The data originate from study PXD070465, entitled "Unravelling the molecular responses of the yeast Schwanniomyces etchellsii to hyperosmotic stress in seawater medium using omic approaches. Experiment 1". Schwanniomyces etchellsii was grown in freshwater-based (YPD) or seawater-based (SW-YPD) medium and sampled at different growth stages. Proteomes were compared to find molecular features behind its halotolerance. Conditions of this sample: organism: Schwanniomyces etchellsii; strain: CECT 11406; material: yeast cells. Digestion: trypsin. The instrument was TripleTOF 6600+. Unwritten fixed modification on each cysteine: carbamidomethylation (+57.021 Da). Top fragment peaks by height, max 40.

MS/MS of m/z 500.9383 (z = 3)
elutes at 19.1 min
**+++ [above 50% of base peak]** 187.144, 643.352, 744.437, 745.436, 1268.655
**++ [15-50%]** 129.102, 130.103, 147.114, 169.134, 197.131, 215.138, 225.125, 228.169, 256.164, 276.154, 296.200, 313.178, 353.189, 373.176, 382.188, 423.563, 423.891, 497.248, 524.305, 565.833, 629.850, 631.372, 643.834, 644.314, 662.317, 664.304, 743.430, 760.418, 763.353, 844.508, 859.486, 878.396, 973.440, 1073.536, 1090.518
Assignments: {"129.102": "y1-H2O", "147.114": "y1", "187.144": "a2", "197.131": "b2-H2O", "215.138": "b2", "276.154": "y2", "296.200": "internal PVV", "373.176": "y3-NH3", "382.188": "y7++", "643.834": "y12++", "662.317": "y6", "763.353": "y7", "878.396": "y8", "973.440": "y9-H2O", "1090.518": "y10", "1268.655": "y12-H2O"}
Proposed peptides: {"TLPVVLDTGTNNEK": "90%"}
Modified residues: none | Calculated mass: 1499.7831 Da | Backbone bonds with an ion: 7 of 13 | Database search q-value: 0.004